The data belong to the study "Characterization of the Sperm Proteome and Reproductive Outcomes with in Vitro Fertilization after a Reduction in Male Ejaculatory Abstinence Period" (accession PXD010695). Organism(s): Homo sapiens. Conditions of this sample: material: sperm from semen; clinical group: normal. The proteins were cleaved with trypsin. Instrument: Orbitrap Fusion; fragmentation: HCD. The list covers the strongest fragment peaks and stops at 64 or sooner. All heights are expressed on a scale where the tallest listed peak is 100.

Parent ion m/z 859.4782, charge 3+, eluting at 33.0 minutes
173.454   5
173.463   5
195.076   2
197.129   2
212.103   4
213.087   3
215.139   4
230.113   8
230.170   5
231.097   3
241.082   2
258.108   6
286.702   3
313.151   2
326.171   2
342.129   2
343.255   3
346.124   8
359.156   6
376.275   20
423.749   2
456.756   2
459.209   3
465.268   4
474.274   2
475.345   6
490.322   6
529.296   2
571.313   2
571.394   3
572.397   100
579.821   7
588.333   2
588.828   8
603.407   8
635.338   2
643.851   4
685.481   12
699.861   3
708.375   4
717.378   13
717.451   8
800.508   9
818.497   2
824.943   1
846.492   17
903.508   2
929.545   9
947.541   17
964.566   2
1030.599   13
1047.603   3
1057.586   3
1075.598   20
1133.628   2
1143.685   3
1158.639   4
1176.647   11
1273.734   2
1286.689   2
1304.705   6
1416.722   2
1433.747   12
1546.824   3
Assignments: 376.28 is y1 +K(tmt) | 475.35 is y2 +V | 572.40 is y3 +P | 286.70 is y3++ | 685.48 is y4 +I | 800.51 is y5 +D | 929.55 is y6 +E | 1030.60 is y7 +T | 1143.69 is y8 +I | 343.26 is b1 +(tmt)-L | 490.32 is b2 +F | 603.41 is b3 +L | 717.45 is b4 +N | 846.49 is b5 +E | 947.54 is b6 +T | 1075.60 is b7 +Q | 1176.65 is b8 +T | 1304.71 is b9 +Q | 1433.75 is b10 +E | 1546.82 is b11 +I | 1057.59 is b7-H2O | 1158.64 is b8-H2O | 1286.69 is b9-H2O | 1416.72 is b10-NH3 | 818.50 is a5 | 1047.60 is a7 | 197.13 is internal-PV | 212.10 is internal-TQ-H2O | 213.09 is internal-ET-H2O | 215.14 is internal-IT | 230.11 is internal-TQ | 231.10 is internal-ET | 258.11 is internal-QE | 326.17 is internal-DIP | 346.12 is internal-TED | 359.16 is internal-ETQ | 459.21 is internal-ITED | 230.17 is cleaved tag
Sequences that fit:
- (tmt)-LFLNETQTQEITEDIPVK(tmt)	near certain
Monoisotopic mass: 2575.4151 Da; Mass error: -0.9 ppm; Backbone bonds with an ion: 17 of 17; Protein: Isoleucine--tRNA ligase, cytoplasmic (IARS1, P41252); Protein positions: 1227-1244; Protein's organism: Homo sapiens; Stretches of unproven order: none